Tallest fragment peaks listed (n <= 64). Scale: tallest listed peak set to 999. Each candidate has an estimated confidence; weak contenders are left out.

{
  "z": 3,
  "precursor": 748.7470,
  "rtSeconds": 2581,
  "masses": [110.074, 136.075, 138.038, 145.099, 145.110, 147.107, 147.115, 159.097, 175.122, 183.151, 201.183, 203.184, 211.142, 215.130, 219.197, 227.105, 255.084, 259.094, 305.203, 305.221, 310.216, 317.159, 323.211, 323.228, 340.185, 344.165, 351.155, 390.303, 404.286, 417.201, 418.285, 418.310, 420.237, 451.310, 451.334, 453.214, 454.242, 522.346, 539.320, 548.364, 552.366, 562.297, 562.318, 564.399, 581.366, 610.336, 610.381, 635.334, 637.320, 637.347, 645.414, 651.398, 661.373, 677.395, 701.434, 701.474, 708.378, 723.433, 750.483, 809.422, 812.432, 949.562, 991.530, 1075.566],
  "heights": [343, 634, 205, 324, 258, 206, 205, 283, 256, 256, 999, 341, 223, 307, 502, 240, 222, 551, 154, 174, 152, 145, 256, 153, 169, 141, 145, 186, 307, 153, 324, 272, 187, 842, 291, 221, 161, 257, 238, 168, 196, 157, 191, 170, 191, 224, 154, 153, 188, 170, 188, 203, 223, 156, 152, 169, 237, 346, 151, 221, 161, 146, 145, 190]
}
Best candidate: [Acetyl]-ATTHLAATTESLALAVEAK[iTRAQ8plex], high
Mods: acetylation on the N-terminus and an iTRAQ 8-plex tag on K19
Molecular formula: C91[13C]7H166N25[15N]O33
Calculated mass: 2243.2316 Da
Explained intensity: 17%
Bond coverage: 7 of 18
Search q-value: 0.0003
Precursor neutral mass: 2243.219 Da
Assigned peaks:
- 451.310: y1+
- 522.346: y2+
- 651.398: y3+
- 453.214: b4+
- 227.105: b4++
- 637.320: b6+
- 708.378: b7+
- 809.422: b8+
- 110.074: imm. H

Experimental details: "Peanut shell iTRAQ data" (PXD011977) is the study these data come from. The sample was prepared from Arachis hypogaea. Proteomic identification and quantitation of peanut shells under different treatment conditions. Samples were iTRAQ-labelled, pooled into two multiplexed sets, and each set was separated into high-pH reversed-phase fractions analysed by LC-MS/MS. Sample details: run type: fraction series; material: shell; extract: high-pH reversed-phase peptide fraction; itraq channels: mixed treatment conditions. Proteins were proteolysed with trypsin. The peptides were measured on TripleTOF 5600.